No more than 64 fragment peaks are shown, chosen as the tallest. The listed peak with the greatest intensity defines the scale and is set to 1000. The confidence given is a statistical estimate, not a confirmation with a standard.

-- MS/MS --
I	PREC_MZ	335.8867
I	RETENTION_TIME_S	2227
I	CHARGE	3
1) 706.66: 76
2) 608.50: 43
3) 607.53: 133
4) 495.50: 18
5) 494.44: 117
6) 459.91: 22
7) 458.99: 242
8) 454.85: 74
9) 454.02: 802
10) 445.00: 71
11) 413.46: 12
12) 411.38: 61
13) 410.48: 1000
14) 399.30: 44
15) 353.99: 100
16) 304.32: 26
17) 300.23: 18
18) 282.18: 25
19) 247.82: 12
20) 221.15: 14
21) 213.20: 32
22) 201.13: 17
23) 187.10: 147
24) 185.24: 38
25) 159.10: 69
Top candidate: VSLVLPHLK
Confidence: 99%
Runners-up: none found
Mods: none
Calculated monoisotopic mass: 1004.6383 Da
Mass error: +0.0 ppm
Share of listed intensity explained: 84%
Bonds covered: 5 of 8
Observed mass: 1004.638 Da
Termini: one end was not made by the enzyme
Residues the ladder does not order: P6-K9
Ion assignments: 494.44 y4; 607.53 y5; 304.32 y5++; 706.66 y6; 353.99 y6++; 410.48 y7++; 454.02 y8++; 187.10 b2; 300.23 b3; 399.30 b4; 445.00 y8-H2O++; 282.18 b3-H2O; 159.10 a2; 495.50 y4 isotope; 608.50 y5 isotope

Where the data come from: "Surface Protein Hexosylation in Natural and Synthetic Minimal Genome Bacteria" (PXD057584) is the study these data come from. Species in the dataset: Mycoplasmoides genitalium G37 and Mycoplasma mycoides subsp. capri str. GM12. Stationary-phase cells grown in SP4 with maltose, PBS-washed, osmotically lysed, membranes pelleted at 36,000 x g; Rapigest, reduction/alkylation, trypsin/Lys-C digest, C18 cleanup; nanoLC C18 on Orbitrap Velos Pro, top-18 CID DDA. The sample: strain: JCVI-Syn3A; material: membrane-enriched cell fraction; genotype: synthetic minimal genome; medium: SP4 medium with 3 mg/mL maltose; time: stationary phase; extract: trypsin/Lys-C digest, C18 cleanup. Digestion: trypsin. Run on LTQ Orbitrap Velos Pro. Low-resolution MS/MS; allow 0.5 m/z on fragment masses.